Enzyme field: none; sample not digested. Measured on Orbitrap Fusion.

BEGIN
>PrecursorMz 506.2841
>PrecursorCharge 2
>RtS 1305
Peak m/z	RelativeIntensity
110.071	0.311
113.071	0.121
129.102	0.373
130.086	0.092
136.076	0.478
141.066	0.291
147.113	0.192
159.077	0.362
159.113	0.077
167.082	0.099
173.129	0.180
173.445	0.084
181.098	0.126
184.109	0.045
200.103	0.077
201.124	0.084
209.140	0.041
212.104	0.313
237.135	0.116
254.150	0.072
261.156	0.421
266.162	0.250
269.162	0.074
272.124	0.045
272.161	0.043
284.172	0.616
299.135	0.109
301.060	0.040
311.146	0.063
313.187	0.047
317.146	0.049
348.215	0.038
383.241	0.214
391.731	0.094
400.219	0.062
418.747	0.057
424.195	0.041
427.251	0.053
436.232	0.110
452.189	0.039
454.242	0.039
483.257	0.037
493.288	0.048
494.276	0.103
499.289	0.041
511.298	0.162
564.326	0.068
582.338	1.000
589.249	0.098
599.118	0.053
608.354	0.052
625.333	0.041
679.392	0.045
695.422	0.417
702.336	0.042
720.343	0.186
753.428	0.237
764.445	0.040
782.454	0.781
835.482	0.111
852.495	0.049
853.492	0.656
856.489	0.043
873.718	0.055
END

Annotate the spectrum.
  582.338 y5
  782.454 y7
  853.492 y8
  284.172 y2
  695.422 y6
  129.102 y1-H2O
  159.077 b2
  212.104 b3-H2O
  110.071 immonium H
  141.066 b2-H2O
  266.162 y2-H2O
  383.241 y3
  147.113 y1
  173.129 int(SL-CO)
  511.298 y4
  237.135 int(VH)
  835.482 y8-H2O
  436.232 int(AQVH)
  299.135 b4-H2O
  494.276 y4-NH3
  391.731 y7^2
  130.086 y1-NH3
  201.124 int(SL)
  200.103 int(AQ)
  254.150 int(ASL-H2O)
  400.219 int(SLAQ)
  427.251 y8^2
  317.146 b4
  493.288 y4-H2O
  313.187 int(LAQ)
  272.161 int(ASL)
  209.140 int(VH-CO)
  764.445 y7-H2O
  348.215 y6^2
  483.257 b6-H2O

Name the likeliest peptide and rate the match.
GTASLAQVHK
Certainty: confident, 99%

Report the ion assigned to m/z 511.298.
That's y4 at m/z 511.298, in other words the last 4 residues (QVHK), charge 1+.

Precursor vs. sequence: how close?
The calculated m/z is 506.2827, so the error is +2.7 ppm.

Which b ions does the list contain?
b2 and b4.

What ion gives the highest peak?
The ion observed at m/z 582.338 is y5. It represents the last 5 residues (AQVHK), charge 1+.